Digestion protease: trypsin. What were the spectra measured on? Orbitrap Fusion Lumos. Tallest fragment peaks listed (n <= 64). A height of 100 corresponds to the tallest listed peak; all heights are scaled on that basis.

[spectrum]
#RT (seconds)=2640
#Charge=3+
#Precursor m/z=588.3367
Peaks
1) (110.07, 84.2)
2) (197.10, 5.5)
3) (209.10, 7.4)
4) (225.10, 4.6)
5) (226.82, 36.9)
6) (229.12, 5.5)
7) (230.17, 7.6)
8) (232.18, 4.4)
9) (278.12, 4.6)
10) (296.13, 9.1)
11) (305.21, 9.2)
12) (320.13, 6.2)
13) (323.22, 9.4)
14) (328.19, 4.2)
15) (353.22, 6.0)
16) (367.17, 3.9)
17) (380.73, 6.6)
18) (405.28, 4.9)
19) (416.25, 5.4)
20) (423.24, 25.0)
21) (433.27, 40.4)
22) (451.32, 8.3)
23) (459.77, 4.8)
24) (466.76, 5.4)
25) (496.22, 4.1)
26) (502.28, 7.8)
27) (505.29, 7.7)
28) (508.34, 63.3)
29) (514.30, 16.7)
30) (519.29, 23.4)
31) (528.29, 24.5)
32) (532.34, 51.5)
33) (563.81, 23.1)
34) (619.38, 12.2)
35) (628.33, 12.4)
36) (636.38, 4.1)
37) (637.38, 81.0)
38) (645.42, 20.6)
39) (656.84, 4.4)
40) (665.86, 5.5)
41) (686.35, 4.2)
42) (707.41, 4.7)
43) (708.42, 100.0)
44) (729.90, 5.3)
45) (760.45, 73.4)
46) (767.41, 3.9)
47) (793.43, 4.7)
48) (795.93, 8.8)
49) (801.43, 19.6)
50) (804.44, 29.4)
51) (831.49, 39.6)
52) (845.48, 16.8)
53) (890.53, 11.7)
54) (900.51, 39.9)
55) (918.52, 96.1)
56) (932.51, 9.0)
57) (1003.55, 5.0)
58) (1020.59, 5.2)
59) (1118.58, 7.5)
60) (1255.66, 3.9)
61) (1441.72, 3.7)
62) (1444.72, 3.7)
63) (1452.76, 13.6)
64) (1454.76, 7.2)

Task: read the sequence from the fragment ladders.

The precursor's neutral mass is 1761.988 Da, given m/z 588.3367 and charge 3+.

Take water plus a proton (19.018) as the start and read the y series from the C-terminus:
y1 451.32: +432.30 = K(+304.21)
y2 508.34: +57.02 = G
y3 637.38: +129.04 = E
y4 708.42: +71.04 = A
y5 845.48: +137.06 = H
y6 932.51: +87.03 = S
y7 1003.55: +71.04 = A
y8 1118.58: +115.03 = D
Whole peptide (MH+) minus the last y ion: 644.42 = a stretch that the mass alone does not identify

b ions, from the N-terminus, starting at a proton (1.007):
b1 433.27: +432.26 = Q with the terminal +304.21
b2 532.34: +99.07 = V
b3 645.42: +113.08 = L/I
b4 760.45: +115.03 = D
b5 831.49: +71.04 = A
b6 918.52: +87.03 = S
b? 1255.66: +337.14 = a stretch that the mass alone does not identify
Interval from the last b ion to the full peptide (MH+ less H2O): 489.32 = tentatively G + K(+304.21), order unknown

The match is [+304.2071]-QVIDASHAEGK[+304.2071] (calculated mass 1761.987 Da). Caveat: nothing in these steps tells L from I.

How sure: secure
Ions assigned:
| m/z | ion |
|---|---|
| 451.32 | y1 |
| 508.34 | y2 |
| 637.38 | y3 |
| 708.42 | y4 |
| 845.48 | y5 |
| 423.24 | y5++ |
| 932.51 | y6 |
| 466.76 | y6++ |
| 1003.55 | y7 |
| 502.28 | y7++ |
| 1118.58 | y8 |
| 665.86 | y10++ |
| 433.27 | b1 |
| 532.34 | b2 |
| 645.42 | b3 |
| 760.45 | b4 |
| 831.49 | b5 |
| 918.52 | b6 |
| 528.29 | b7++ |
| 563.81 | b8++ |
| 1255.66 | b9 |
| 628.33 | b9++ |
| 656.84 | b10++ |
| 619.38 | y3-H2O |
| 900.51 | b6-H2O |
| 519.29 | b7-H2O++ |
| 405.28 | a1 |
| 890.53 | a6 |
| 197.10 | int SH-CO |
| 209.10 | int HA |
| 225.10 | int SH |
| 229.12 | int ID |
| 278.12 | int ASH-H2O |
| 296.13 | int ASH |
| 328.19 | int VID |
| 367.17 | int ASHA |
| 110.07 | imm H |
| 305.21 | cleaved tag |